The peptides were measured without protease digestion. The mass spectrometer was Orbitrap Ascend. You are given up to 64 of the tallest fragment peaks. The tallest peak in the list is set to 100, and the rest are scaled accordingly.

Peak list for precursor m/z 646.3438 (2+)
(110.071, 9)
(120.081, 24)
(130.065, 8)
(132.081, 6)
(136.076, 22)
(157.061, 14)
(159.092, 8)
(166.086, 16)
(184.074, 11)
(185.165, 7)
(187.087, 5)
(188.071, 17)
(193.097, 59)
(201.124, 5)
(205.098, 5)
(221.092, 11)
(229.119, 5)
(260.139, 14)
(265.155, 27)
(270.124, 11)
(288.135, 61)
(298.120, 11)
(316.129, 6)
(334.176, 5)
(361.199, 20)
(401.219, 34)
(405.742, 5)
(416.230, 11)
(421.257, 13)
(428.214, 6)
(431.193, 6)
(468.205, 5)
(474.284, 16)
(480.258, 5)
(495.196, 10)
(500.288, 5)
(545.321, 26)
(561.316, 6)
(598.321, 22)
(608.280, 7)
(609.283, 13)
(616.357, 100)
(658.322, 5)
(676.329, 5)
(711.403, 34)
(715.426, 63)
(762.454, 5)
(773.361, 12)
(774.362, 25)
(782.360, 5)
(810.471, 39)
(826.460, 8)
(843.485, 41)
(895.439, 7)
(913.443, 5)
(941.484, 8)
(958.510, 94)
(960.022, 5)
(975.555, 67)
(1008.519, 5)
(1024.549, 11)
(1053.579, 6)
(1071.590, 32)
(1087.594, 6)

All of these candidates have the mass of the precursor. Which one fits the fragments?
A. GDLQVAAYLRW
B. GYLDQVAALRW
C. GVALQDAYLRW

B

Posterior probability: 99%
Ion assignments:
- 205.098: y1 +W
- 361.199: y2 +R
- 474.284: y3 +L
- 545.321: y4 +A
- 616.357: y5 +A
- 715.426: y6 +V
- 843.485: y7 +Q
- 958.510: y8 +D
- 1071.590: y9 +L
- 221.092: b2 +GY
- 334.176: b3 +L
- 676.329: b6 +DQV
- 1087.594: b10
- 187.087: y1-H2O
- 826.460: y7-NH3
- 941.484: y8-NH3
- 1053.579: y9-H2O
- 431.193: b4-H2O
- 658.322: b6-H2O
- 193.097: a2
- 201.124: int(LD-CO)
- 229.119: int(LD)
- 136.076: immonium Y
- 159.092: immonium W